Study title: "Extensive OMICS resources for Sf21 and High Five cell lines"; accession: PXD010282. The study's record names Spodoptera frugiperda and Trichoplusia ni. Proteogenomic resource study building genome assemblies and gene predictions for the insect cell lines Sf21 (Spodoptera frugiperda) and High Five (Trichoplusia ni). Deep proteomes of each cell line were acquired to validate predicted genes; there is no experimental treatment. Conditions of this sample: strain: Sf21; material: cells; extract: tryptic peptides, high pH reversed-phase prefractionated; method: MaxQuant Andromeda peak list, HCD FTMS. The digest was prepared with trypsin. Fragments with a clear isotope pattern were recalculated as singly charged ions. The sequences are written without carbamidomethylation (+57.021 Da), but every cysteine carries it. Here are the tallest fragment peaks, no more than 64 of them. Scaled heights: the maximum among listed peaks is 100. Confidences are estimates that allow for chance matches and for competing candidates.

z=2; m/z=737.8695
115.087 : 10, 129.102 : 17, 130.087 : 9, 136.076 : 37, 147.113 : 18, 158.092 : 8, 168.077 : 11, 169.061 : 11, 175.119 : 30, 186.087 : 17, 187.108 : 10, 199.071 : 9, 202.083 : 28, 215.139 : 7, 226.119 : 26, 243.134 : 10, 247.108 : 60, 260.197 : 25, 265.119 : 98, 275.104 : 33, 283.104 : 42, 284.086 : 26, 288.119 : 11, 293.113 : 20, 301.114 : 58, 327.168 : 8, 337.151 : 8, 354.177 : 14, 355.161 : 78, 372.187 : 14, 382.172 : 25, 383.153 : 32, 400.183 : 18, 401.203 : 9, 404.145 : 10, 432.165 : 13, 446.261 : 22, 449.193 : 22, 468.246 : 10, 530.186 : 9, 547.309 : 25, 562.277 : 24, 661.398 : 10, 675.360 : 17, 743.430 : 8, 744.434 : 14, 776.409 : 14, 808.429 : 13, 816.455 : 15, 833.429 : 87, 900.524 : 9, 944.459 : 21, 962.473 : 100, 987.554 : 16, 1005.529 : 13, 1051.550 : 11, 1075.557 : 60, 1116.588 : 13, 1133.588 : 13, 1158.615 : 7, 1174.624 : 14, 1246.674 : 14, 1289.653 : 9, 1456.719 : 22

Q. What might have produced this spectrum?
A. QGDVIEGTIICNR - near certain

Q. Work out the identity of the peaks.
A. a(2) 158.092, b(2)-H2O 168.077, b(2)-NH3 169.061, y(1) 175.119, b(2) 186.087, int TI 215.139, int IE 243.134, b(3)-H2O 283.104, b(3)-NH3 284.086, int EGT 288.119, b(3) 301.114, a(4) 372.187, b(4)-H2O 382.172, b(4)-NH3 383.153, b(4) 400.183, int IEGT 401.203, y(3)-NH3 432.165, y(3) 449.193, y(4) 562.277, y(5) 675.360, y(6) 776.409, y(7) 833.429, y(8)-H2O 944.459, y(8) 962.473, y(9) 1075.557, y(10) 1174.624, y(11) 1289.653

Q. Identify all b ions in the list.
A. b2, b3 and b4.

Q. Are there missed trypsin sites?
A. No missed sites.